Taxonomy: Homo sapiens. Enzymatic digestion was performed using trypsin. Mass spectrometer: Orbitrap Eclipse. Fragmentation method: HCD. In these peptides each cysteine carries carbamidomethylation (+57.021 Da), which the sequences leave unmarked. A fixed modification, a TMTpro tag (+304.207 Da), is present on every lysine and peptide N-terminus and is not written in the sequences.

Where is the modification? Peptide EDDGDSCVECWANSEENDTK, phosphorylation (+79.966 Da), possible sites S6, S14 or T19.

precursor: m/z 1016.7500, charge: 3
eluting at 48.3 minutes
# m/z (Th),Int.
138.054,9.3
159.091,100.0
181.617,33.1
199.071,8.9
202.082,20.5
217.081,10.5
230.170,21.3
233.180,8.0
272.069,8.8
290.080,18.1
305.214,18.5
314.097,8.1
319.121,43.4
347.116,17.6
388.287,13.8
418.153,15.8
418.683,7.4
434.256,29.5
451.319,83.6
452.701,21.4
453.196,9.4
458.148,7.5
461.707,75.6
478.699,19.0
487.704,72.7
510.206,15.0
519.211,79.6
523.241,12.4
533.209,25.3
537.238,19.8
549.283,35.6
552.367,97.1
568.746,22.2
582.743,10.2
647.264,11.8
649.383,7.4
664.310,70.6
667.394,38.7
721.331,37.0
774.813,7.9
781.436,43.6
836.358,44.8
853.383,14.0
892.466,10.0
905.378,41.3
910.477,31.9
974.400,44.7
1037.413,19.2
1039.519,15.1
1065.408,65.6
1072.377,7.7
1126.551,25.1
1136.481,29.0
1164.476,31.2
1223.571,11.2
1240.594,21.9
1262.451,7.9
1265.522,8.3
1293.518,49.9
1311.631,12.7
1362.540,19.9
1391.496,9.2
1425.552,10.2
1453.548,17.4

S6 accounts for y7 at 1126.551, y8 at 1240.594 and y9 at 1311.631, which S14 cannot do. Fits S6, not T19: y2 at 552.367, y3 at 667.394 and y4 at 781.436. Site assignment: S6 (EDDGDS[+79.9663]CVECWANSEENDTK).

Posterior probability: 99%
Fragment ions: 159.091: W immonium; 199.071: int(SE-18); 202.082: int(NS); 217.081: int(SE); 272.069: int(EC-18); 290.080: int(EC); 305.214: cleaved tag; 319.121: int(CW-28); 347.116: int(CW); 418.153: int(CWA); 434.256: b1; 451.319: y1; 549.283: b2; 552.367: y2; 649.383: y3-18; 664.310: b3; 667.394: y3; 721.331: b4; 781.436: y4; 836.358: b5; 892.466: y5-18; 905.378: b6-98; 910.477: y5; 1039.519: y6; 1065.408: b7-98; 1126.551: y7; 1223.571: y8-17; 1240.594: y8; 1262.451: b8; 1293.518: b9-98; 1311.631: y9; 1391.496: b9; 1453.548: b10-98